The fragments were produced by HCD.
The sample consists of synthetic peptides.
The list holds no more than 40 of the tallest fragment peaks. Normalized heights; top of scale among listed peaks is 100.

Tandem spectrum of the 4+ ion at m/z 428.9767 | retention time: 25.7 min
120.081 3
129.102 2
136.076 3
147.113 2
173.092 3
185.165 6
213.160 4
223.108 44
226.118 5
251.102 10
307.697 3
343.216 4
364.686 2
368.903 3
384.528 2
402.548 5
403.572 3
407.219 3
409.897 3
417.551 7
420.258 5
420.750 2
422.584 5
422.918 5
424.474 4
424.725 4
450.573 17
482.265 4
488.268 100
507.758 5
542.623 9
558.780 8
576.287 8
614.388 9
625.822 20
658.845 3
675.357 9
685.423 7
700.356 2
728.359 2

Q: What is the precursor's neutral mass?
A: It is 1711.878 Da, since (m/z − 1.00728) × 4 gives that value.

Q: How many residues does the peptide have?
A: Residue count: 14.

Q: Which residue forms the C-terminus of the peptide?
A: K, lysine.

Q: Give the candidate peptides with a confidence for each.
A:
* SYLVVHWRTHTGEK: 99%

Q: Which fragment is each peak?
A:
y12^3	488.268
a2	223.108
y10^2	625.822
y11^3	450.573
b2	251.102
y13^3	542.623
y11^2	675.357
y9^2	576.287
y10^3	417.551
internal LV-CO	185.165
y8^2	507.758
precursor-H2O^4	424.474
internal LV	213.160
precursor-H2O^4 isotope	424.725
immonium Y	136.076
y13^4	407.219
y1-H2O	129.102
y9^3	384.528
y1	147.113